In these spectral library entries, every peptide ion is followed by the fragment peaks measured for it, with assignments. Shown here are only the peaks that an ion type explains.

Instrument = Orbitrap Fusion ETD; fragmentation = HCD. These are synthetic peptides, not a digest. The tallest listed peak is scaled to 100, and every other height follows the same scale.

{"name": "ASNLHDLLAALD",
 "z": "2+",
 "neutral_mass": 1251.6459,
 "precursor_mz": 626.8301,
 "mz_array": [110.071,115.086,134.044,143.080,157.133,185.128,199.179,227.175,229.118,247.129,256.167,318.167,366.177,424.223,432.732,459.241,459.734,468.250,494.764,502.281,503.768,523.259,638.289,723.377,733.363,751.372,836.455,846.442,864.455,907.499,917.479,918.481,935.494,978.533,988.519,989.506,1006.530],
 "intensity_array": [5,1,4,1,14,15,1,1,1,40,2,2,1,2,11,5,2,21,2,2,3,2,13,4,2,26,2,5,37,2,3,3,72,5,2,2,100],
 "annotation": ["Imm-H","internal-AA-CO","y1","internal-AA","internal-LA-CO","internal-LA","internal-LL-CO","internal-LL","y2-H2O","y2","internal-LAA","y3","internal-LHD","b8-NH3^2","b8^2","b9-H2O^2","b9-NH3^2","b9^2","b10-H2O^2","y5","b10^2","b5","b6","a7","b7-H2O","b7","a8","b8-H2O","b8","a9","b9-H2O","b9-H2O M+1","b9","a10","b10-H2O","b10-NH3","b10"]}
Est. probability: 0.99

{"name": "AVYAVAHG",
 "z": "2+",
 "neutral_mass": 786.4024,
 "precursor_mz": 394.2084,
 "mz_array": [110.071,136.076,143.118,171.113,181.109,195.088,207.112,209.103,213.098,235.107,235.144,242.149,263.138,266.125,284.135,308.171,309.153,334.176,365.193,377.218,379.208,383.203,405.212,454.240,617.303],
 "intensity_array": [15,45,100,23,3,3,12,11,63,13,4,1,2,2,31,5,3,12,1,1,5,21,4,31,38],
 "annotation": ["Imm-H","Imm-Y","a2","b2","internal-AH-CO","y2-H2O","internal-YA-CO","internal-AH","y2","internal-YA","internal-VY-CO","internal-AVA","internal-VY","y3-H2O","y3","internal-VAH","y6^2","b3","y4-H2O","a4","internal-AVAH","y4","b4","y5","y6"]}
Est. probability: 0.99

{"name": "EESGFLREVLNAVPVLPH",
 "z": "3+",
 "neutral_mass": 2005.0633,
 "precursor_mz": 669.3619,
 "mz_array": [102.055,110.071,120.081,156.076,169.133,185.164,186.086,197.128,211.144,213.159,228.134,231.097,235.119,241.081,253.129,259.093,261.160,281.671,299.169,310.213,366.213,465.281,562.334,571.799,628.822,661.397,664.331,673.338,720.429,846.477,874.496,930.431,1029.495,1047.511,1142.578,1160.592,1327.672,1328.651,1345.681],
 "intensity_array": [2,5,24,19,3,2,2,12,3,3,8,9,22,5,100,4,4,28,2,9,14,3,75,5,2,7,24,10,3,4,4,8,12,8,4,4,7,3,4],
 "annotation": ["a1","Imm-H","Imm-F","y1","internal-VP-CO","internal-VL-CO","internal-NA","internal-VP","internal-LP","internal-VL","internal-LN","a2","y2-H2O","b2-H2O","y2","b2","internal-FL","y5^2","internal-LNA","internal-PVL","y3","y4","y5","b10-H2O^2","b11-H2O^2","y6","b12-H2O^2","b12^2","y13-NH3^2","y8","y16^2","b8-H2O","b9-H2O","b9","b10-H2O","b10","b12-H2O","b12-NH3","b12"]}
Est. probability: 0.99